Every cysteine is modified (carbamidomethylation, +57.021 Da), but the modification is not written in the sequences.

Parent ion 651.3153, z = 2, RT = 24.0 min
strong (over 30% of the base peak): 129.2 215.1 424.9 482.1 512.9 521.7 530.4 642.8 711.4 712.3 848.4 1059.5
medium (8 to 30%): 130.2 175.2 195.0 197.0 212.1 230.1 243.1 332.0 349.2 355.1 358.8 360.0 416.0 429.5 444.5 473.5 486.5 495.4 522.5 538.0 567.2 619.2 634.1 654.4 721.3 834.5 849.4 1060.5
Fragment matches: [(175.2, "y1"), (567.2, "y5"), (654.4, "y6"), (711.4, "y7"), (848.4, "y8"), (424.9, "y8^2"), (482.1, "y9^2"), (1059.5, "y10"), (530.4, "y10^2"), (243.1, "b2"), (215.1, "a2"), (642.8, "precursor-H2O^2"), (712.3, "y7 iso1"), (1060.5, "y10 iso1")]
Best hit: ELPNHGSSTGFR
Estimated confidence: 0.99
Modifications: none
Precursor error: +0.0 ppm
Share of listed intensity explained: 51%
Backbone bonds with an ion: 7 of 11
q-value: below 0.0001
Species: Mycolicibacterium smegmatis
Precursor neutral mass: 1300.616 Da
Order not shown by the fragments: E1-L2, S8-F11

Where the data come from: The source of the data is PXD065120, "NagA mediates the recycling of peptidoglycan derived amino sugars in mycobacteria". In terms of species, the sample is from Mycolicibacterium smegmatis. The protease used was trypsin. Instrument = Orbitrap Fusion. Fragments were measured at unit resolution, so match them within 0.5 m/z.